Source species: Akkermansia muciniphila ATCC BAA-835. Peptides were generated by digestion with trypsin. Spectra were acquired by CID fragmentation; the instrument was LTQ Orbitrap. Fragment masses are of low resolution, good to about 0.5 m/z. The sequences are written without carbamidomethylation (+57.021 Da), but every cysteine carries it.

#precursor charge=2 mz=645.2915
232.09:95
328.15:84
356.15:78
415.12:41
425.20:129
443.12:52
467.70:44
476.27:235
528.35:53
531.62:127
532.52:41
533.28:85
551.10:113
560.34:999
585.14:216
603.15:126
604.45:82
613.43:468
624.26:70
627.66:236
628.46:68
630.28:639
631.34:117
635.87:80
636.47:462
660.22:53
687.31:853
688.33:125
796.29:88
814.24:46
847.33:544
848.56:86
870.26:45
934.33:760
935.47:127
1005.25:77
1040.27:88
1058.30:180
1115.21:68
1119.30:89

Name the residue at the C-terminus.
Arginine, written R.

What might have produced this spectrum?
{"GLGGASCGPGPM(ox)GR": "near certain, 99%"}

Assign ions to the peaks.
232.09 is y(2) | 328.15 is a(5) | 356.15 is b(5) | 415.12 is a(6) | 425.20 is b(6)-H2O | 443.12 is b(6) | 467.70 is y(9)++ | 476.27 is y(4) | 531.62 is y(11)++ | 533.28 is y(5) | 560.34 is y(12)++ | 585.14 is b(7)-H2O | 603.15 is b(7) | 630.28 is y(6) | 631.34 is y(6) iso1 | 636.47 is parent-H2O++ | 660.22 is b(8) | 687.31 is y(7) | 688.33 is y(7) iso1 | 796.29 is b(10)-H2O | 814.24 is b(10) | 847.33 is y(8) | 934.33 is y(9) | 935.47 is y(9) iso1 | 1005.25 is y(10) | 1058.30 is b(12) | 1119.30 is y(12)

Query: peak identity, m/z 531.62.
You are looking at y(11)++ at m/z 531.62, which corresponds to the last 11 residues (GASCGPGPMGR), charge 2+.

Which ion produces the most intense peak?
You are looking at y(12)++ at m/z 560.34, which corresponds to the last 12 residues (GGASCGPGPMGR), charge 2+.

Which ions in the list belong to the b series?
b5, b6, b7, b8, b10 and b12.